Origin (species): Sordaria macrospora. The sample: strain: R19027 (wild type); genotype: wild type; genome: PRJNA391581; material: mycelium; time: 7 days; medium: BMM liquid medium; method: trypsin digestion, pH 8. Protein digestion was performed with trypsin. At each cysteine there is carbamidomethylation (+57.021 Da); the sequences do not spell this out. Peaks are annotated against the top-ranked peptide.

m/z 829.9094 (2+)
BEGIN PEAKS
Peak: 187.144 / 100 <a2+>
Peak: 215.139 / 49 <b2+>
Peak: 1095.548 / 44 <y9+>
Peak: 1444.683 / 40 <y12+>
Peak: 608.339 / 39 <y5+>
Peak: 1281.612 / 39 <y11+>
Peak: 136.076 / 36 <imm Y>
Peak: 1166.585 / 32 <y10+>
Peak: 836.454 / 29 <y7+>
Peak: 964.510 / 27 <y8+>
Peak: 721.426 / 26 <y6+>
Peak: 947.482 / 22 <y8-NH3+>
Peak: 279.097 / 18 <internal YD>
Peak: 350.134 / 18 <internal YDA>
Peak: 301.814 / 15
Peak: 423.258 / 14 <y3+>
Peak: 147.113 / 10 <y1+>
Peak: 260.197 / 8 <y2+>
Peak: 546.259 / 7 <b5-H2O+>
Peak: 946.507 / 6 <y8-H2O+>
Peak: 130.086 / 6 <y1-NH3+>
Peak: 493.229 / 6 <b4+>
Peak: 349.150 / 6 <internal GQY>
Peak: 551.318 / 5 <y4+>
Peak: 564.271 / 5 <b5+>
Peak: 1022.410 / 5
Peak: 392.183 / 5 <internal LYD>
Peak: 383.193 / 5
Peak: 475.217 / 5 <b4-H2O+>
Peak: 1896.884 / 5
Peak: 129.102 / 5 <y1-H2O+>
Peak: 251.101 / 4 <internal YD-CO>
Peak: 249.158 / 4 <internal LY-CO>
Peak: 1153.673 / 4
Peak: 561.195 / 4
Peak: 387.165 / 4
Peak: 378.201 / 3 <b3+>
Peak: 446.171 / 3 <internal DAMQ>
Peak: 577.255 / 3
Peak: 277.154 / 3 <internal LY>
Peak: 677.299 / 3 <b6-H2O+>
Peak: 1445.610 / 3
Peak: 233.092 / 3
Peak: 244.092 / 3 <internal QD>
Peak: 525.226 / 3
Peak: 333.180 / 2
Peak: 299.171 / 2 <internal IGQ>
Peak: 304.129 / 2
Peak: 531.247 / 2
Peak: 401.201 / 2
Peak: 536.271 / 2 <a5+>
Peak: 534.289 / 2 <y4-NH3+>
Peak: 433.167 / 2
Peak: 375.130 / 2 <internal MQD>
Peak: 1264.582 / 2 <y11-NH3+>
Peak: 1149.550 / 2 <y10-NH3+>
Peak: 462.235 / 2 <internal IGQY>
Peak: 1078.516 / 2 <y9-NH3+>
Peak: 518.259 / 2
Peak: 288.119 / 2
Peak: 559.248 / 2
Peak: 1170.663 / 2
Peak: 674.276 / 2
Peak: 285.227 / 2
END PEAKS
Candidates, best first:
- TLYDAMQDIGQYLK 99%
PTMs: none
Explained intensity: 90%
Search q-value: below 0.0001
Protein match: TUG ubiquitin-like domain-containing protein (SMACR_04581, A0A8S9A758)
Position in protein: 183-196
Measured neutral mass: 1657.804 Da
Order not shown by the fragments: T1-L2